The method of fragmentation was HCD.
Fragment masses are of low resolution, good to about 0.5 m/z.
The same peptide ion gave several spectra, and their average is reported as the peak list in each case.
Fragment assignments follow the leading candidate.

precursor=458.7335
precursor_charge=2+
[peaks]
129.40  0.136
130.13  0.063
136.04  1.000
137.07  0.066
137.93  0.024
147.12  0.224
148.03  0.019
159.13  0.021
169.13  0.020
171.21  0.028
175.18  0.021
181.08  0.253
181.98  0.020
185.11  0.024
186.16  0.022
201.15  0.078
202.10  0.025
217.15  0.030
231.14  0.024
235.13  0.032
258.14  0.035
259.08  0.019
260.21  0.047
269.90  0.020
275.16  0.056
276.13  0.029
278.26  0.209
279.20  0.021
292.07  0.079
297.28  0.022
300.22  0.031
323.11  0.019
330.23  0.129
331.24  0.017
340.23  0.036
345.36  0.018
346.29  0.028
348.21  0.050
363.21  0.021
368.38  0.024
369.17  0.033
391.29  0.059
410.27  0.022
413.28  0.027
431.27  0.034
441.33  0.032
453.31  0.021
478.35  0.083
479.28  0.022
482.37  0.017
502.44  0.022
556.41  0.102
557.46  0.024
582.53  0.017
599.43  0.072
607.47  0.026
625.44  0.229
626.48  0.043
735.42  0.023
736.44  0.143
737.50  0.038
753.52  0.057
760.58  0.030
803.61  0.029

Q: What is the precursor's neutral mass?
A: It comes to 915.452 Da, via (m/z − 1.00728) × 2.

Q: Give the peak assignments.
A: 625.44: y(5) | 147.12: y(1) | 278.26: y(2) | 736.44: y(6)-NH3 | 478.35: y(4) | 130.13: y(1)-NH3 | 391.29: y(3) | 275.16: b(2)-NH3 | 260.21: y(2)-H2O | 626.48: y(5) isotope | 737.50: y(6)-NH3 isotope | 607.47: y(5)-H2O | 735.42: y(6)-H2O | 479.28: y(4) isotope

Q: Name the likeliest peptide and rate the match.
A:
1) YQFSLMK [very high]